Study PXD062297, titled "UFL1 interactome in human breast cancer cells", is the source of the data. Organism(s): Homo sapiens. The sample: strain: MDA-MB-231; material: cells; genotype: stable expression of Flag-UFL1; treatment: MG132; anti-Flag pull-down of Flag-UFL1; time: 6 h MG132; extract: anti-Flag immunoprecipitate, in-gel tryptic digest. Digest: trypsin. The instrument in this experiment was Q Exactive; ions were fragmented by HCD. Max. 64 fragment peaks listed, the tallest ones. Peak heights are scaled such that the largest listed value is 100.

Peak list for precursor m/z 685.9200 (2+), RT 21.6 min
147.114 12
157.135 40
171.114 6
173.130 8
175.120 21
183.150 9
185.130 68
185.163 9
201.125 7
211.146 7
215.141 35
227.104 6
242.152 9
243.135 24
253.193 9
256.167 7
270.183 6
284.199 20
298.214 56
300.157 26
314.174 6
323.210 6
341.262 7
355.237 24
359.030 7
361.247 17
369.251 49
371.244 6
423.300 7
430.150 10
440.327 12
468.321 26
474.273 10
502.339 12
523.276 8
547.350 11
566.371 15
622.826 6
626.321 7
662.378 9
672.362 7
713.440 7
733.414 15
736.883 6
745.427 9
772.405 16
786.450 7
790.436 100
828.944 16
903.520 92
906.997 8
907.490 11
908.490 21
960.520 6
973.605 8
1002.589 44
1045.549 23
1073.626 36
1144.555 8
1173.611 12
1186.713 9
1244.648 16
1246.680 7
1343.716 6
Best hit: ALLAVIGADSVTLK
Probability: 0.99
Share of listed intensity explained: 61%
Bond coverage: 10 of 13
Protein: U3 small nucleolar RNA-associated protein 6 homolog (UTP6, Q9NYH9)
Position in protein: 464-477
Organism: Homo sapiens
Observed mass: 1369.825 Da
Ion assignments: 790.44 y8, 903.52 y9, 185.13 b2, 298.21 b3, 369.25 b4, 1002.59 y10, 157.14 a2, 1073.63 y11, 215.14 TL internal, 468.32 b5, 284.20 LAV internal, 361.25 y3, 733.41 y7, 440.33 a5, 147.11 y1, 547.35 y5, 1186.71 y12, 242.15 IGA internal, 662.38 y6, 173.13 VT-CO internal, 201.13 VT internal, 270.18 VIG internal, 171.11 AV internal